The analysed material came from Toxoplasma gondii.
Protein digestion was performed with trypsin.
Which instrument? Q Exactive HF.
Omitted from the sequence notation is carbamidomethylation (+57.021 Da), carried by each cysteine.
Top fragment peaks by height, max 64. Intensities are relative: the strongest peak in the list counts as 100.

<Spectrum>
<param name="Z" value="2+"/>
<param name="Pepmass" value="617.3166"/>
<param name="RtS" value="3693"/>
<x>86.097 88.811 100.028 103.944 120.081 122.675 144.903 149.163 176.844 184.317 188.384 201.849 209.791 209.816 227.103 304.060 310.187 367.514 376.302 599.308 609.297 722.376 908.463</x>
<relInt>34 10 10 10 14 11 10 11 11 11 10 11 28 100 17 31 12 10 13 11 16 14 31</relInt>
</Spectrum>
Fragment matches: 609.297 is y5 | 722.376 is y6 +L | 908.463 is y7 +W | 86.097 is L/I immonium | 120.081 is F immonium
What it could be:
* VPEWLFNNSK - 90%
PTMs: none
Molecular formula: C58H84N14O16
Calculated monoisotopic mass: 1232.6190 Da
Organism: Toxoplasma gondii
Observed mass: 1232.619 Da
Residues whose order the peaks leave open: V1-E3, F6-K10